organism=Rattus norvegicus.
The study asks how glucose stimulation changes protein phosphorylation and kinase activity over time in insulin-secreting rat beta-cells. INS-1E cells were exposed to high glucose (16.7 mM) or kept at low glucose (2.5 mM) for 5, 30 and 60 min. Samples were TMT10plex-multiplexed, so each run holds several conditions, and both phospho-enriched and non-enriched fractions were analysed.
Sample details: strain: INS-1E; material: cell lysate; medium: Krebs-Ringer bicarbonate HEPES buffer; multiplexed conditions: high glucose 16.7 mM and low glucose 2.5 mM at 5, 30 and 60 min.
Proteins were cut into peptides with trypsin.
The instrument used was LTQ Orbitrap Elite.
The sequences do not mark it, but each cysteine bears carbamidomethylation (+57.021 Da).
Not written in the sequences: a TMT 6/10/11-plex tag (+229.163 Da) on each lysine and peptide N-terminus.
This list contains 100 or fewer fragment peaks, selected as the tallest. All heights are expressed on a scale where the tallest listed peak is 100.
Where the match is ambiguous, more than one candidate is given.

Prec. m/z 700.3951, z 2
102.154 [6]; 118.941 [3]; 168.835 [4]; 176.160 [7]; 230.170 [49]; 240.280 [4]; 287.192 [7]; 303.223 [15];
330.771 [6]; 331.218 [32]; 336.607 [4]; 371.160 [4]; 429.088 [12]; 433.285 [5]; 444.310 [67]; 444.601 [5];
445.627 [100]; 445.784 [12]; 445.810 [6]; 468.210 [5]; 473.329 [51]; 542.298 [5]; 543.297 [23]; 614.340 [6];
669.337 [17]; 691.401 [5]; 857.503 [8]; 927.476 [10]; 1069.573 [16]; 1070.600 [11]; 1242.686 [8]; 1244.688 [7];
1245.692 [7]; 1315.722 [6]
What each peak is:
m/z 473.329: y2
m/z 1069.573: y8
m/z 331.218: b1
m/z 543.297: b3
m/z 614.340: b4
m/z 303.223: a1
m/z 468.210: int. PDASP
m/z 230.170: intact tag
Hits:
1. TPDASPEPK - confident
Mods: only the fixed ones; Theoretical neutral mass: 1398.7760 Da; Protein: 26S proteasome non-ATPase regulatory subunit 1 (Psmd1, O88761)